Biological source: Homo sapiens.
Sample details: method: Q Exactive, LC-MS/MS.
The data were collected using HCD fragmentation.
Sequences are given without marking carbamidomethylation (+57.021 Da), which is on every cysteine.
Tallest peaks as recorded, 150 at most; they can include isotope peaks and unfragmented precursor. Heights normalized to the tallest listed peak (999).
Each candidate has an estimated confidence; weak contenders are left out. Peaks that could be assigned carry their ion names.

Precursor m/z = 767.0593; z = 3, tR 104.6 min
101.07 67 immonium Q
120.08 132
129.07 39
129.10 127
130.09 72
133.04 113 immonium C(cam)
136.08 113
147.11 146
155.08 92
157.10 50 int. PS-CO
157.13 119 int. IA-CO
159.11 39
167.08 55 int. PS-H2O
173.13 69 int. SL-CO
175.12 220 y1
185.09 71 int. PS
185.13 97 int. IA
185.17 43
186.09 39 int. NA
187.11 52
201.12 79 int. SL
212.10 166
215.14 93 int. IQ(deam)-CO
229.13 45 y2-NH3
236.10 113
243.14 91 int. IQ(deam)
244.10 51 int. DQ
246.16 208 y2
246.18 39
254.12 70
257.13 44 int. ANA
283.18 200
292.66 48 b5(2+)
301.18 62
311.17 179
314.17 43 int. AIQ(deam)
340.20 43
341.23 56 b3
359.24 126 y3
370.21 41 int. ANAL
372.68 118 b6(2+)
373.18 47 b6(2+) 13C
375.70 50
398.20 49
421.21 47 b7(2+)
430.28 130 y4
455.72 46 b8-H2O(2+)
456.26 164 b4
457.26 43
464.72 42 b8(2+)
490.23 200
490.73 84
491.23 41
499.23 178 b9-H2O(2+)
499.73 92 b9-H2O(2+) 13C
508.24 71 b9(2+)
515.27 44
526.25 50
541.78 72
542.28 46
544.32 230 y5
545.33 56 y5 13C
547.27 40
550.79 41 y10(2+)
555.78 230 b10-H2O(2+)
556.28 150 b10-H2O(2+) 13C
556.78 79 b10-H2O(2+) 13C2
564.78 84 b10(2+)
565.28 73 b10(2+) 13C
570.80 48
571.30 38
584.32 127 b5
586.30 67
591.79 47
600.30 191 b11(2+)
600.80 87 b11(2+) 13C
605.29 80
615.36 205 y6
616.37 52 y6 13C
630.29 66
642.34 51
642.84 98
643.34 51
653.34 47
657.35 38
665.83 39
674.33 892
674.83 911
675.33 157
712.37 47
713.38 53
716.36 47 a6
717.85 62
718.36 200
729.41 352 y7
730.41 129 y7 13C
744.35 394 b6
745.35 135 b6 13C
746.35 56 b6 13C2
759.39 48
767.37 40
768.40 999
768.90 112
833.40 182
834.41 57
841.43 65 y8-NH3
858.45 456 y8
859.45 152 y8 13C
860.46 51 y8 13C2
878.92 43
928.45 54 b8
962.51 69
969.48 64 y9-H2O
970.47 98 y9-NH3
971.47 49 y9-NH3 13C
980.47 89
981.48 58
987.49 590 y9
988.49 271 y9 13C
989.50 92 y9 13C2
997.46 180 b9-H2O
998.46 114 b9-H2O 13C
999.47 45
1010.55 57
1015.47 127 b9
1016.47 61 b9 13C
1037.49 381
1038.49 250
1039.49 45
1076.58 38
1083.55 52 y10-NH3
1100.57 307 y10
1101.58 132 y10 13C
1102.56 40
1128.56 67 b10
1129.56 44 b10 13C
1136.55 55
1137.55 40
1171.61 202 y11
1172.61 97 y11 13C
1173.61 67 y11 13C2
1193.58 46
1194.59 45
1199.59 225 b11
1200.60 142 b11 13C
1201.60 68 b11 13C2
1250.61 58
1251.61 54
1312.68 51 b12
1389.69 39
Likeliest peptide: RIADQCPSSLAIQ(deam)ENANALAR - 0.99
Mods: deamidation on Q13
Chemical formula: C94H159N31O34S
Monoisotopic mass: 2298.1386 Da
Mass error: +7.6 ppm
Bonds covered: 18 of 20
Taxon: Homo sapiens
Observed mass: 2298.156 Da
Stretches of unproven order: R1-A3